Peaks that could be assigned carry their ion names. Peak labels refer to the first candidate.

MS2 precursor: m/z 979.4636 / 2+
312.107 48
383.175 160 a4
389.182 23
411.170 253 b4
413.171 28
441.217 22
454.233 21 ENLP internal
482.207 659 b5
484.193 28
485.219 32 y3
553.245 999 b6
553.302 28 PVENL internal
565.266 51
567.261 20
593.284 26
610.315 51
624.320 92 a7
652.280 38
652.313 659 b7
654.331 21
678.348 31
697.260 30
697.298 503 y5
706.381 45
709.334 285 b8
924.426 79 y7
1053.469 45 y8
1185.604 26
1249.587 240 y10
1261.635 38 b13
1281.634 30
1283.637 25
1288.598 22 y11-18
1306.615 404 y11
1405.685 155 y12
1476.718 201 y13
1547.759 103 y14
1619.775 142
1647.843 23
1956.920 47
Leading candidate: C(pyrocam)PAVAAVGPVENLPDYM(ox)R
Chance of being right: 0.70
Other candidates: anything else, 0.30
Precursor neutral mass: 1956.913 Da

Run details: The proteins were cleaved with trypsin. The instrument was timsTOF Pro.